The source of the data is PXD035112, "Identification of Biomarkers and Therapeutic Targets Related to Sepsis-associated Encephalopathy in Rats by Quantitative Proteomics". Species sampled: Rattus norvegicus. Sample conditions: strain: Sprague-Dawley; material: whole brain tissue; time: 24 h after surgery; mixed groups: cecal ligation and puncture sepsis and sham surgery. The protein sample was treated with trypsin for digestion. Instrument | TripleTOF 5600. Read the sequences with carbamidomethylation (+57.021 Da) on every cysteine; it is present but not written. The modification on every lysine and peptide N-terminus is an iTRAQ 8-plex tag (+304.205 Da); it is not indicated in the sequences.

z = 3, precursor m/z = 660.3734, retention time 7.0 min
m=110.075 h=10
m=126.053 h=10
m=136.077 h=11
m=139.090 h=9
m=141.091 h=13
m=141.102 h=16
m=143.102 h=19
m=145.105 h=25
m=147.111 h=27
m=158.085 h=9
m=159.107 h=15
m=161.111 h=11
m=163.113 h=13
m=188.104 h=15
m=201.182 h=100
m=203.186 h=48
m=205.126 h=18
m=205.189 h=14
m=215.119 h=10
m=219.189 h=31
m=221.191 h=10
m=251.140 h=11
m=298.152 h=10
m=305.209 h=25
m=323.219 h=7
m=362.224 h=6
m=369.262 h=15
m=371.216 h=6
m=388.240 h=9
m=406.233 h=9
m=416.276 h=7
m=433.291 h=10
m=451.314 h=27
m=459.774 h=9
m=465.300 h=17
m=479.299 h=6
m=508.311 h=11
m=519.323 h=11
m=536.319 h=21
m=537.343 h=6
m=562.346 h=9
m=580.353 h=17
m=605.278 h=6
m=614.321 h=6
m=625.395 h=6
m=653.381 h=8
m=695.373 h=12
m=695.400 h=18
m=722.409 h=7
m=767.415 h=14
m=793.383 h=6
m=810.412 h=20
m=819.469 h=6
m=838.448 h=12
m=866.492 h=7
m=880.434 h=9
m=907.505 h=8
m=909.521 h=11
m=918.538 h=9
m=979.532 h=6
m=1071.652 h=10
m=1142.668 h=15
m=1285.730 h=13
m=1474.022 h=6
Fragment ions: 451.314: y1, 580.353: y2, 695.400: y3, 369.262: b1++, 479.299: b3++, 1071.652: b4, 536.319: b4++, 562.346: y2-H2O, 136.077: imm(Y), 305.209: intact tag
Potential peptides:
#1 KGYNVNDEK (prob. 0.99)
Modifications: only the fixed ones
Formula: C66[13C]21H143N22[15N]3O26
Calculated monoisotopic mass: 1978.1252 Da
Error: -13.5 ppm
Matched intensity: 18%
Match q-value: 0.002
Species: Rattus norvegicus
Precursor neutral mass: 1978.098 Da
Residues the ladder does not order: G2-Y3, V5-N6